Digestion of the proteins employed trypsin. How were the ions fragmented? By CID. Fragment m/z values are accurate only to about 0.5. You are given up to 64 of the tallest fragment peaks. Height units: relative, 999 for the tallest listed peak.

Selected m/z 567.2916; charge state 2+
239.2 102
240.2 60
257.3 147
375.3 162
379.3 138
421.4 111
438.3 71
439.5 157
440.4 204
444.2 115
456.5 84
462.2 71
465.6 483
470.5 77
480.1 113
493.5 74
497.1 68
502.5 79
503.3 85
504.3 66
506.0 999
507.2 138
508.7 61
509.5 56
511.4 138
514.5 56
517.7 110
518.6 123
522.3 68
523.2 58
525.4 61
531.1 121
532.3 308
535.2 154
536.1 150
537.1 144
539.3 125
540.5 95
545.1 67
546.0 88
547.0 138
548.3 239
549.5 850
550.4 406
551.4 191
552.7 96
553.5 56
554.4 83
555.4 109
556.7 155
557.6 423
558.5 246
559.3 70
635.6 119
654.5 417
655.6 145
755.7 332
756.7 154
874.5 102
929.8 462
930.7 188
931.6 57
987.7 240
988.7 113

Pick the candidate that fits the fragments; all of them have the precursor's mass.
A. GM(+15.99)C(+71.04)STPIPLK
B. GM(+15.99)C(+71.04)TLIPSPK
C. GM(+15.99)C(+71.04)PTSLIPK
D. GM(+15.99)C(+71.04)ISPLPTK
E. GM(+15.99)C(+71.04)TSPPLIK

(E)
b and y ion matches: 7 for A, 7 for B, 7 for C, 6 for D and 9 for E.

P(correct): 90%
Peaks accounted for: [(470.5, "y4+"), (654.5, "y6+"), (755.7, "y7+"), (929.8, "y8+"), (465.6, "y8++"), (379.3, "b3+"), (480.1, "b4+"), (874.5, "b8+"), (987.7, "b9+"), (462.2, "b4-H2O+"), (655.6, "y6+ iso1"), (756.7, "y7+ iso1"), (930.7, "y8+ iso1"), (988.7, "b9+ iso1")]